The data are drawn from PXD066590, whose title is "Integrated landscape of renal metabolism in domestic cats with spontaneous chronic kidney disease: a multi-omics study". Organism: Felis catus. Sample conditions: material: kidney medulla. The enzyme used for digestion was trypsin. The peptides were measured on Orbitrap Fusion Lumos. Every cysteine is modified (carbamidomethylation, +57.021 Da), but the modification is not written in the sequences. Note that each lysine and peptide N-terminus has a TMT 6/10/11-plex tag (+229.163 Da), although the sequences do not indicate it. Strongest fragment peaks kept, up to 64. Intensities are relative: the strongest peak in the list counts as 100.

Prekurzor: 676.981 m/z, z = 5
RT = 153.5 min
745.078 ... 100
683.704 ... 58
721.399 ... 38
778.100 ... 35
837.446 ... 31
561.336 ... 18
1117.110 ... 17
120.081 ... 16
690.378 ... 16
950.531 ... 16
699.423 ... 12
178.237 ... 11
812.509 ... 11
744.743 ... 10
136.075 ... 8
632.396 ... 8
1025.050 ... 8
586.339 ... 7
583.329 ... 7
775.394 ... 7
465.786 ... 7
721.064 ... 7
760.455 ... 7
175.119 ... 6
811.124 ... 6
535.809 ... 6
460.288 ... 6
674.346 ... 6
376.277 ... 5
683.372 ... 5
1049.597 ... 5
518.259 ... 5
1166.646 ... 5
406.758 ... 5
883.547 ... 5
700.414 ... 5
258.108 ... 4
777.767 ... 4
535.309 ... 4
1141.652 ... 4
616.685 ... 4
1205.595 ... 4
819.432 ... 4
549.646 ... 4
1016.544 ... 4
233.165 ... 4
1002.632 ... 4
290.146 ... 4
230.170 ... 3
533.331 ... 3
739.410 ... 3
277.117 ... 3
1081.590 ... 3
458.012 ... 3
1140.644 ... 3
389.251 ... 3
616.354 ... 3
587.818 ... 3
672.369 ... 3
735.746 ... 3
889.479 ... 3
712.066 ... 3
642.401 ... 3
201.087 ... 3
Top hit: VKEDEDDKTVSDLAVVLFETATLR (confident)
Modifications: only the fixed ones; Molecular formula: C141[13C]12H253N32[15N]3O49; Backbone bonds with an ion: 16 of 23; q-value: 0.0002; Protein's organism: Felis catus; Residues whose order the peaks leave open: V1-D4, E5-D6, D7-K8, S11-D12, T22-L23
Peak assignments:
  745.08 b14+++
  683.70 b12+++
  721.40 b13+++
  778.10 b15+++
  837.45 y7
  561.34 y5
  1117.11 b14++
  120.08 immonium F
  690.38 y6
  950.53 y8
  1025.05 b12++
  583.33 b9+++
  465.79 b4++
  175.12 y1
  811.12 b16+++
  460.29 y4
  1049.60 y9
  1166.65 b15++
  616.69 b10+++ 13C
  819.43 y7-H2O
  549.65 b8+++
  1016.54 b12-NH3++
  230.17 tag ion
  277.12 internal-FE
  1081.59 b13++
  389.25 y3
  616.35 b10+++
  587.82 b6++
  672.37 y6-H2O